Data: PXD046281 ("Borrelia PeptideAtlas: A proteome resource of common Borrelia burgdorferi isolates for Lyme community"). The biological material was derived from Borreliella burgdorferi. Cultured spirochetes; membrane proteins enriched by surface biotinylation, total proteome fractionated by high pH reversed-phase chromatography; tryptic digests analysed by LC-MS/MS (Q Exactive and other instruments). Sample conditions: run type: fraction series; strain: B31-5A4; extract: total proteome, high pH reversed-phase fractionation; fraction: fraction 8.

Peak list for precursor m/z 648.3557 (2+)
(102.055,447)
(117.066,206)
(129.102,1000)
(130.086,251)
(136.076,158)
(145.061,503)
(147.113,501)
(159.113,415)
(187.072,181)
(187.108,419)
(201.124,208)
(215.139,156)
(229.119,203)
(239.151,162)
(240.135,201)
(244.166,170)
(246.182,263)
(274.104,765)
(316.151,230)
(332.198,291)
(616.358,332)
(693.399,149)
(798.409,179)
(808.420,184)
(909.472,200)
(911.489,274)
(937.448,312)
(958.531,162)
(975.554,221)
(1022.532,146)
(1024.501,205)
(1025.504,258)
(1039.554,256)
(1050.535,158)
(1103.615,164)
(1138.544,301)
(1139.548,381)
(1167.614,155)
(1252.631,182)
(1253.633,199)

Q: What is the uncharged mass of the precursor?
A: The calculation (m/z − 1.00728) × 2 returns 1294.697 Da.

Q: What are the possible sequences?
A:
1. KQQLYM(+15.99)EIVK [secure, 99%]

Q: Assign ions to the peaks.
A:
147.113  y1
246.182  y2
798.409  y6
911.489  y7
1039.554  y8
1167.614  y9
937.448  b7
1050.535  b8
129.102  y1-H2O
130.086  y1-NH3
975.554  y8-CH4SO
1022.532  y8-NH3
1103.615  y9-CH4SO
239.151  b2-H2O
240.135  b2-NH3
616.358  precursor-CH4SO^2
102.055  immonium E
136.076  immonium Y